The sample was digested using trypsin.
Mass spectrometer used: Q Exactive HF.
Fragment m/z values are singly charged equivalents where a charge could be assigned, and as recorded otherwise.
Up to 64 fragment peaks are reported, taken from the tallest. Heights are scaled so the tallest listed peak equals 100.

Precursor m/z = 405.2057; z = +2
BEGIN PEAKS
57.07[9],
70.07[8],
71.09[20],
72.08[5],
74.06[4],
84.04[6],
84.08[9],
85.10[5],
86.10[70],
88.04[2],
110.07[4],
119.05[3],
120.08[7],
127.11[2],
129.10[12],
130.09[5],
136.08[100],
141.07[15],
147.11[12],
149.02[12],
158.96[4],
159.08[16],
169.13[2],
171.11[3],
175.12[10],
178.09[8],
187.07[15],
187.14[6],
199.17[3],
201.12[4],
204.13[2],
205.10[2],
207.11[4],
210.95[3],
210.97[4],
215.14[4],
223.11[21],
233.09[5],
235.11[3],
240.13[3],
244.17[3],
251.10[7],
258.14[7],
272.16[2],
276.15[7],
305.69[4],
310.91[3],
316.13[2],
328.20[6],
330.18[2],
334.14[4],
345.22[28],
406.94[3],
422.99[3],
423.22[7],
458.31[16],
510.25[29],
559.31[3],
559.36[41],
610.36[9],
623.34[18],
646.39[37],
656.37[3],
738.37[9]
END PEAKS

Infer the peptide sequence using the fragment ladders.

Neutral mass 808.397 Da (precursor m/z 405.2057, 2+).

The y-ion series, read from the C-terminus, with a start of 19.018 (water plus a proton):
y1 147.11: +128.09 = K
y2 276.15: +129.04 = E
y3 423.22: +147.07 = F
y4 510.25: +87.03 = S
y5 623.34: +113.09 = L/I
y6 738.37: +115.03 = D
Step from the final y ion to the whole peptide (MH+): 71.03 = A

Matched to ADISFEK, 808.397 Da calc. Caveat: nothing in these steps tells L from I.

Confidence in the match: 99%
Peaks accounted for: E-H2O immonium 84.04 | K-NH3 immonium 84.08 | L/I immonium 86.10 | D immonium 88.04 | F immonium 120.08 | y1-H2O 129.10 | y1-NH3 130.09 | y1 147.11 | a2 159.08 | b2 187.07 | y2-H2O 258.14 | a3 272.16 | y2 276.15 | y3 423.22 | y4 510.25 | y5 623.34 | y6 738.37